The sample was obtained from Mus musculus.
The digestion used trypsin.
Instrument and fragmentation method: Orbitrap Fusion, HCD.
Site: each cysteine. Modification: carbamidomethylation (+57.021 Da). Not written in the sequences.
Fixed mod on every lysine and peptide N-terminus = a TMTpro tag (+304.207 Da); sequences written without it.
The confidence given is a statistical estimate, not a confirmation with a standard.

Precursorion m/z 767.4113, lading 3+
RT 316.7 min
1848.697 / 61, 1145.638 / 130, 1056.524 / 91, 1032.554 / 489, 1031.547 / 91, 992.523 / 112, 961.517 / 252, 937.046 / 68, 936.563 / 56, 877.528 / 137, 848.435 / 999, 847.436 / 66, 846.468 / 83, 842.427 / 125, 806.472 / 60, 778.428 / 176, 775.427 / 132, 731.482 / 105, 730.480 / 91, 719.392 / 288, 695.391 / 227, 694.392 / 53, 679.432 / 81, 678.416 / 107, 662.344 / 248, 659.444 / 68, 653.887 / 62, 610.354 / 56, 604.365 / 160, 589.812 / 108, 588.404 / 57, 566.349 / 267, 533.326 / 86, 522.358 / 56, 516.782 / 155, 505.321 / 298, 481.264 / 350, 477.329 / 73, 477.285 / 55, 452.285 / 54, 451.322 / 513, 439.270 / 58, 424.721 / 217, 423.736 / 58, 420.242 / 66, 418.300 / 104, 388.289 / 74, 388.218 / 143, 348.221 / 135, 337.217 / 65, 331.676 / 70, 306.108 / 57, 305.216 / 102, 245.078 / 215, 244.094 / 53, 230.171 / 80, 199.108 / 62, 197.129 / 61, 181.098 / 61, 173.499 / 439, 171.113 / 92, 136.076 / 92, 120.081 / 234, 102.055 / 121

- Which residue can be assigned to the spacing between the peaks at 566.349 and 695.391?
  Gap of 129.042 observed, consistent with residue mass 129.043 for glutamate (E).

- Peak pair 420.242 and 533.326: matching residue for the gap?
  The residue mass of leucine or isoleucine (L/I) is 113.084, which matches the gap of 113.084.

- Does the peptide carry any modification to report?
  Modified: yes (oxidation on M12).

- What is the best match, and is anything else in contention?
  DLADELALVDVM(+15.99)EDK
Match probability: 0.99

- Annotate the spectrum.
  b5 at 848.44; y1 at 451.32; b7 at 1032.55; b4 at 719.39; y2 at 566.35; b6 at 961.52; y3 at 695.39; internal DE at 245.08; y4-CH4SO at 778.43; b3 at 604.37; b8 at 1145.64; y4 at 842.43; Imm-E at 102.06; y6-CH4SO at 992.52; whole tag at 305.22; y6 at 1056.52; b2 at 533.33; b1 at 420.24

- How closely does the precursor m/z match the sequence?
  That is an error of +0.3 ppm, since the calculated m/z is 767.4111.

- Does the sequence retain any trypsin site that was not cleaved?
  None.

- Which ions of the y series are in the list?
  y1, y2, y3, y4 and y6.